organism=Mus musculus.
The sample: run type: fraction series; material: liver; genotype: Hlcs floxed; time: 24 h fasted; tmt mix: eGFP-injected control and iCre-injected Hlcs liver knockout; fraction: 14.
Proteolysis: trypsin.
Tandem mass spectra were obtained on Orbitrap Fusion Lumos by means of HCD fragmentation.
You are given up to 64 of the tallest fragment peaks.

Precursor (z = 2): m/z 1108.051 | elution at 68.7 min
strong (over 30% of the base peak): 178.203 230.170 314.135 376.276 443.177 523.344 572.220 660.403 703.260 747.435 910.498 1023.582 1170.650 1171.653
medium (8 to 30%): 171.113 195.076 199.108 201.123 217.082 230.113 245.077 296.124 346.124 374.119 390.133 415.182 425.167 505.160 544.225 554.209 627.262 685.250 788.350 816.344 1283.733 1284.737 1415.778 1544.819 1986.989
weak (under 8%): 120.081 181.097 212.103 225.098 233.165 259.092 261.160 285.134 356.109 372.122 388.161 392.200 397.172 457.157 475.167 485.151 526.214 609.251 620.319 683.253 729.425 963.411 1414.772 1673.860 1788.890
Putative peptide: TQPTDEEMLFIYSHFK[+229.1629], confident
Formula: C99[13C]4H152N21[15N]O30S
Monoisotopic mass: 2214.0870 Da
Explained intensity: 77%
Cleavages seen: 10 of 15
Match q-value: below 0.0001
Protein match: Acyl-CoA-binding protein (Dbi, P31786)
Annotated peaks: {"Imm-F": 120.08, "int. PT-CO": 171.11, "int. PT-H2O": 181.10, "int. PT": 199.11, "b2-H2O": 212.10, "int. TD": 217.08, "int. SH": 225.10, "b2": 230.11, "cleaved tag": 230.17, "int. LF-CO": 233.17, "int. DE": 245.08, "int. EE": 259.09, "int. LF": 261.16, "int. HF": 285.13, "int. PTD-H2O": 296.12, "int. PTD": 314.14, "int. TDE": 346.12, "int. DEE-H2O": 356.11, "int. EEM-H2O": 372.12, "int. DEE": 374.12, "y1": 376.28, "int. YSH": 388.16, "int. EEM": 390.13, "int. MLF": 392.20, "int. PTDE": 443.18, "int. TDEE": 475.17, "int. DEEM": 505.16, "y2": 523.34, "b5-NH3": 526.21, "int. PTDEE": 572.22, "y3": 660.40, "int. PTDEEM": 703.26, "y4-H2O": 729.43, "y4": 747.44, "y5": 910.50, "y6": 1023.58, "y7": 1170.65, "y7 M+1": 1171.65, "y8": 1283.73, "y9": 1414.77}